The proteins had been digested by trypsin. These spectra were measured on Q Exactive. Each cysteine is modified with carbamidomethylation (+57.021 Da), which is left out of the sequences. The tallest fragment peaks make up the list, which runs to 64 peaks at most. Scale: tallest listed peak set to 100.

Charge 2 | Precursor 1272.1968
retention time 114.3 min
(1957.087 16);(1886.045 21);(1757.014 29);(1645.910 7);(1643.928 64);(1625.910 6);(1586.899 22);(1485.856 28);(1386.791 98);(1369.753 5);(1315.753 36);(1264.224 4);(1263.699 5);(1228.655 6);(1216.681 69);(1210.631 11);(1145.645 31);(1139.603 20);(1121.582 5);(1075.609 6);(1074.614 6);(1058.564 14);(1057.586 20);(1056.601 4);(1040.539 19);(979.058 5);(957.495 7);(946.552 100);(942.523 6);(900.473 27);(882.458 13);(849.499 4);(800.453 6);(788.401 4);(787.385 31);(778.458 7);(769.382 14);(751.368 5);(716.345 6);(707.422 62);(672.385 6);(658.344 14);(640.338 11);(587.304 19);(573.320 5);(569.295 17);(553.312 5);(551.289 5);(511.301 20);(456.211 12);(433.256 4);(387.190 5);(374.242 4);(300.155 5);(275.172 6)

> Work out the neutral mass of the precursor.
The calculation (m/z − 1.00728) × 2 returns 2542.379 Da.

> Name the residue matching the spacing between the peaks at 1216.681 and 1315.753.
Peak-to-peak difference 99.072; matches valine (V), residue mass 99.068.

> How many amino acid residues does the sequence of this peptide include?
Number of residues: 26.

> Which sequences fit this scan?
1. ADLSSLAELGTVAVAAQPAAPVHVQK: 99%

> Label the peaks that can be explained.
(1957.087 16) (y20);(1886.045 21) (y19);(1757.014 29) (y18);(1645.910 7) (none);(1643.928 64) (y17);(1625.910 6) (y17-H2O);(1586.899 22) (y16);(1485.856 28) (y15);(1386.791 98) (y14);(1369.753 5) (y14-NH3);(1315.753 36) (y13);(1264.224 4) (none);(1263.699 5) (p-NH3^2);(1228.655 6) (b13);(1216.681 69) (y12);(1210.631 11) (b13-H2O);(1145.645 31) (y11);(1139.603 20) (b12-H2O);(1121.582 5) (none);(1075.609 6) (y10+i);(1074.614 6) (y10);(1058.564 14) (none);(1057.586 20) (y10-NH3);(1056.601 4) (none);(1040.539 19) (b11-H2O);(979.058 5) (y20^2);(957.495 7) (b10);(946.552 100) (y9);(942.523 6) (none);(900.473 27) (b9);(882.458 13) (b9-H2O);(849.499 4) (y8);(800.453 6) (none);(788.401 4) (none);(787.385 31) (b8);(778.458 7) (y7);(769.382 14) (b8-H2O);(751.368 5) (none);(716.345 6) (none);(707.422 62) (y6);(672.385 6) (none);(658.344 14) (b7);(640.338 11) (b7-H2O);(587.304 19) (b6);(573.320 5) (internal PAAPVH);(569.295 17) (b6-H2O);(553.312 5) (none);(551.289 5) (none);(511.301 20) (y4);(456.211 12) (b5-H2O);(433.256 4) (internal PVHV);(387.190 5) (b4);(374.242 4) (y3);(300.155 5) (b3);(275.172 6) (y2)

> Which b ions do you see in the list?
b3, b4, b6, b7, b8, b9, b10 and b13.

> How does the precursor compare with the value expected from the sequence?
With a calculated m/z of 1272.1950, the error comes to +1.4 ppm.